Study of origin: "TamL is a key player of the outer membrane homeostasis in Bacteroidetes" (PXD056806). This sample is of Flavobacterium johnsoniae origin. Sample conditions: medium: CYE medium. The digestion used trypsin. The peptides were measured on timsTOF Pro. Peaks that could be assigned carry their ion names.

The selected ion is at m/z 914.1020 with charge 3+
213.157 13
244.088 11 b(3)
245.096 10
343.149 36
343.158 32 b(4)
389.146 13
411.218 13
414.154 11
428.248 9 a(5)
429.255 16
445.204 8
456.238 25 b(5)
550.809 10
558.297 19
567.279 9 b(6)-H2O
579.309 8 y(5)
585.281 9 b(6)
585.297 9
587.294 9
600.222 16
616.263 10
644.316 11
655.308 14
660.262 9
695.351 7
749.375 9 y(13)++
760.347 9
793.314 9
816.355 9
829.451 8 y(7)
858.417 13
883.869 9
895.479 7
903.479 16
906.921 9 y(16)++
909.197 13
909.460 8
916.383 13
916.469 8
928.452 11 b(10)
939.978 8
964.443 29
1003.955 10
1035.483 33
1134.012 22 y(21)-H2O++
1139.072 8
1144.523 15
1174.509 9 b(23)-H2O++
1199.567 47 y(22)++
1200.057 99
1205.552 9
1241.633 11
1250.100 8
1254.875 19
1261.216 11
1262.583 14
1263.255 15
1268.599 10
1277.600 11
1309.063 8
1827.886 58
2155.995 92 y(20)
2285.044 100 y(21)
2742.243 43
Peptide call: AGDVLESAANDAEFEGSTFHLFGDIK
ID confidence: very likely
Calculated monoisotopic mass: 2739.2664 Da
Error: +6.5 ppm
Explained intensity: 35%
Cleavages seen: 8 of 25
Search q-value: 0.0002
Source protein: MscS Mechanosensitive ion channel (Fjoh_2049, A5FI89)
Measured neutral mass: 2739.284 Da
Order not fixed by the main ion series: A1-D3, S7-N10, D11-E13, F14-F19, H20-L21, F22-K26